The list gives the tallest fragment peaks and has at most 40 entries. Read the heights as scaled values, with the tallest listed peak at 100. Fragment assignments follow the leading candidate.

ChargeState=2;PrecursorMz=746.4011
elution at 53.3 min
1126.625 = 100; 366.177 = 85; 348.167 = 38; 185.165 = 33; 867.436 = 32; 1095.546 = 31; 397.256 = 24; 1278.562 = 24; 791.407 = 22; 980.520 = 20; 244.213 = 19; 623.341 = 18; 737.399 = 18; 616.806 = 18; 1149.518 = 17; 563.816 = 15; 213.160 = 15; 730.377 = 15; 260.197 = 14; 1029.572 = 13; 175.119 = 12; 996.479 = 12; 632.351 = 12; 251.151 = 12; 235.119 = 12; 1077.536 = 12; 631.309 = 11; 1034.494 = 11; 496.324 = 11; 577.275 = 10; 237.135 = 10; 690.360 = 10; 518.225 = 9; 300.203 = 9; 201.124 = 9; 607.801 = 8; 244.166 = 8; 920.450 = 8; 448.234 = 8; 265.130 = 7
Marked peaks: internal IV-CO = 185.165; a2 = 201.124; internal IV = 213.160; internal HP = 235.119; internal VH = 237.135; internal HI = 251.151; y2 = 260.197; b3-H2O = 348.167; b3 = 366.177; y3 = 397.256; y4 = 496.324; internal PGSFE = 518.225; y10^2+ = 563.816; b11-H2O^2+ = 607.801; b11^2+ = 616.806; y11-H2O^2+ = 623.341; internal PGSFEI = 631.309; y11^2+ = 632.351; precursor-H2O^2+ = 737.399; b9 = 996.479; y9 = 1029.572; b10-H2O = 1077.536; b10 = 1095.546; y10 = 1126.625
Ranking:
- EVHPGSFEIVHIK - 99%
Modifications: none
Monoisotopic mass: 1490.7882 Da
Cleavages seen: 6 of 12
Residues whose order the peaks leave open: E1-V2, G5-I9, I12-K13

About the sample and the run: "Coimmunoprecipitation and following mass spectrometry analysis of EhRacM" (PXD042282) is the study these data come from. Sample source (organism): Entamoeba histolytica HM-1:IMSS. Experimental condition: strain: HM-1:IMSS; material: trophozoites; genotype: empty vector (pEhEx-HA mock); treatment: DSP crosslinking; medium: BIS medium; extract: anti-HA co-immunoprecipitation eluate. The protein sample was treated with trypsin for digestion. Source instrument: Orbitrap Fusion Lumos.